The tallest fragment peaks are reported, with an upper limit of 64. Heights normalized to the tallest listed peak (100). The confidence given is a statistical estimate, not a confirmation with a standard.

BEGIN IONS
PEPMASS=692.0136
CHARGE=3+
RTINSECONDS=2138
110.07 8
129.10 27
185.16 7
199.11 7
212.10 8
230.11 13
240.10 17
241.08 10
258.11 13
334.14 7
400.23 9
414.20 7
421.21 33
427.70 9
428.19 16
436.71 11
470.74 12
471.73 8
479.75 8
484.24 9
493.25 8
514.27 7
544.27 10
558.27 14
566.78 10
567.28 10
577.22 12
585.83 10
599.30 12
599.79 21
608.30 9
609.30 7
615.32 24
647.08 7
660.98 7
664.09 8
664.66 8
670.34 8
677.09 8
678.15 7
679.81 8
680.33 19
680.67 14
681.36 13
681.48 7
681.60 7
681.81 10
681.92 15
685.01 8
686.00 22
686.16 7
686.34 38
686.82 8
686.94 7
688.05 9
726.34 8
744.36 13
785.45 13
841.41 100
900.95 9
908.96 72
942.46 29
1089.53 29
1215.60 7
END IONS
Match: QEPHRHSIFTPETNPRAG - secure
Elemental formula: C89H136N30O28
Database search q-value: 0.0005
Protein: Plasminogen (PLG, P00747)
Residues: 508-525
Precursor neutral mass: 2073.019 Da
Stretches of unproven order: Q1-E2, P3-S7, P15-G18
Fragment matches: H immonium at 110.07 | int. TP at 199.11 | int. NP at 212.10 | a_2 at 230.11 | b_2-H2O at 240.10 | b_2-NH3 at 241.08 | b_2 at 258.11 | y_4 at 400.23 | y_8(2+) at 421.21 | b_7-H2O(2+) at 427.70 | b_7-NH3(2+) at 428.19 | b_7(2+) at 436.71 | y_9(2+) at 471.73 | b_8-H2O(2+) at 484.24 | b_8(2+) at 493.25 | y_5 at 514.27 | b_9-NH3(2+) at 558.27 | b_9(2+) at 566.78 | b_9(2+) 13C at 567.28 | b_10-H2O(2+) at 608.30 | y_6 at 615.32 | precursor-H2O(3+) at 686.00 | y_7 at 744.36 | y_8 at 841.41 | y_16(2+) at 908.96 | y_9 at 942.46 | y_10 at 1089.53 | b_10-H2O at 1215.60

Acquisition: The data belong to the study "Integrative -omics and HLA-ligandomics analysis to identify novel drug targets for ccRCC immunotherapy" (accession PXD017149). This one is from Homo sapiens. Conditions of this sample: material: tumor tissue; clinical group: clear cell renal cell carcinoma; extract: HLA class II peptides (Tü39 and L243 immunoprecipitation). The peptides were measured without protease digestion. Fragmentation was carried out by HCD, with LTQ Orbitrap as the instrument.